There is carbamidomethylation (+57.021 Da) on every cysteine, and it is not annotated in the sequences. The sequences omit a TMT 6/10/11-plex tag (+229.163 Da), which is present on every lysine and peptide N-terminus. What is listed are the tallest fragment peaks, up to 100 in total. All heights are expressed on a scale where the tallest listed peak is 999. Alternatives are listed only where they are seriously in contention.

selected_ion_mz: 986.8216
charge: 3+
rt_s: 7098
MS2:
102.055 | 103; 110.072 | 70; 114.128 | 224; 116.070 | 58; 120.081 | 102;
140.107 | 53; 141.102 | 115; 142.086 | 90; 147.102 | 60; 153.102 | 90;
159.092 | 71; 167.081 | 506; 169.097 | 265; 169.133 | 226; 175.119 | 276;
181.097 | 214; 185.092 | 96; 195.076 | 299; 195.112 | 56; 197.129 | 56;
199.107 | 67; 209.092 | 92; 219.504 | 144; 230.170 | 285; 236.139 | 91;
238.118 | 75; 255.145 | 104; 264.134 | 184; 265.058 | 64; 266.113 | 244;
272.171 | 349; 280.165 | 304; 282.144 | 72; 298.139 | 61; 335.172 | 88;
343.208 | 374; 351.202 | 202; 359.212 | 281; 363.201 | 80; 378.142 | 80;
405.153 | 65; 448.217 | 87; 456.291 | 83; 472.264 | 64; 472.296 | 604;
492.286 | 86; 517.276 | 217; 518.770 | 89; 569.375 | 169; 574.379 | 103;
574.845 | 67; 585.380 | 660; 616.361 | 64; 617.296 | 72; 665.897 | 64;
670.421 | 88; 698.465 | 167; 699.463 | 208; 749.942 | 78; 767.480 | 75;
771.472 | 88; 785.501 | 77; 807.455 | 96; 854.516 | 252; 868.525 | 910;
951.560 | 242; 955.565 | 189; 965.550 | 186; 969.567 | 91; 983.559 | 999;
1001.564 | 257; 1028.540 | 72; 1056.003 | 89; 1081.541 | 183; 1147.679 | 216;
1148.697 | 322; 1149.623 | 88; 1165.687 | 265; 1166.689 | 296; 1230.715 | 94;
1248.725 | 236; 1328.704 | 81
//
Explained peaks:
y1	175.119
y2	272.171
y3	343.208
y4	456.291
y5	569.375
y6	670.421
y7	771.472
y8	868.525
y9	969.567
y11	1165.687
b1	359.212
b2	472.296
b3	585.380
b4	698.465
b5	785.501
b7	1081.541
y2-NH3	255.145
y9-H2O	951.560
y11-H2O	1147.679
y12-H3PO4	1248.725
y12-H2O	1328.704
b5-H2O	767.480
b6-H3PO4	854.516
b7-H3PO4	983.559
int. PA-CO	141.102
int. PA	169.097
int. PV-CO	169.133
int. TP-H2O	181.097
int. PV	197.129
int. TP	199.107
int. PS(+79.97)	265.058
int. VT(+79.97)P	378.142
imm. E	102.055
cleaved tag	230.170
y11 13C	1166.689
Sequence: ELILSS(+79.97)EPS(+79.97)PAVT(+79.97)PVTPTTLIAPR
Estimated confidence: about even
Alternatives: ELILSS(+79.97)EPS(+79.97)PAVTPVT(+79.97)PTTLIAPR (less likely); ELILS(+79.97)SEPS(+79.97)PAVT(+79.97)PVTPTTLIAPR (less likely)
The peaks do not settle the modification site.
Source protein: Sorting nexin-2 (Snx2, Q9CWK8); Location: 89-112; Taxon: Mus musculus; Neutral mass: 2957.443 Da

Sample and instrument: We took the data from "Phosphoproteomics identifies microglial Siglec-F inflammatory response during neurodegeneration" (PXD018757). Derived from Mus musculus. Experimental condition: method: TMT labelled, phosphopeptide enrichment, LC-MS/MS. The protein sample was treated with trypsin for digestion. Precursor fragmentation: HCD.